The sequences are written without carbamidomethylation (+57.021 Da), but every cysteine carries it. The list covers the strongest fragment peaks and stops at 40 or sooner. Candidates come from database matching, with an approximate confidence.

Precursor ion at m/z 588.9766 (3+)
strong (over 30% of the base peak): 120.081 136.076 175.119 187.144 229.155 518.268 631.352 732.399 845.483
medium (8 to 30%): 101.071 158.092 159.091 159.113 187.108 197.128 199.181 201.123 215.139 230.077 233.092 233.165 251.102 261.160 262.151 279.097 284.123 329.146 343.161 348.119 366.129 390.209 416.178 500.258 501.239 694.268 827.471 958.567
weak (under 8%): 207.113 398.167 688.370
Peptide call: YDSVNDLLLTLQQSR
Reliability: 99%
Modified residues: none
Molecular formula: C76H125N21O27
Precursor error: +1.5 ppm
Cleavages seen: 11 of 14
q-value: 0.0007
Order not shown by the fragments: Y1-D2, V4-D6
Peaks accounted for: 101.071: immonium Q | 136.076: immonium Y | 158.092: y1-NH3 | 159.113: int(SV-CO) | 175.119: y1 | 187.108: int(SV) | 187.144: int(LT-CO) | 197.128: int(LT-H2O) | 215.139: int(LT) | 230.077: int(ND) | 251.102: a2 | 262.151: y2 | 279.097: b2 | 329.146: int(VND) | 343.161: int(NDL) | 348.119: b3-H2O | 366.129: b3 | 390.209: y3 | 416.178: int(DSVN) | 500.258: y4-H2O | 501.239: y4-NH3 | 518.268: y4 | 631.352: y5 | 694.268: b6 | 732.399: y6 | 827.471: y7-H2O | 845.483: y7 | 958.567: y8

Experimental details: In terms of species, the sample is from Synechococcus elongatus PCC 7942 = FACHB-805. The study examines how thylakoid membranes and photosynthetic complexes are formed in the cyanobacterium Synechococcus elongatus PCC 7942. Thylakoid biogenesis was modulated by light: cultures were grown 14 days under growth light or high light, then the high-light culture was moved to low light for 5 days. Thylakoid membrane proteomes were compared across these stages by label-free quantification. Sample details: strain: PCC 7942; material: isolated thylakoid membranes; genotype: wild type; medium: BG11; treatment: growth light (40 µmol photons m-2 s-1); time: 14 days. Cleavage enzyme: trypsin. Spectrometer: Q Exactive.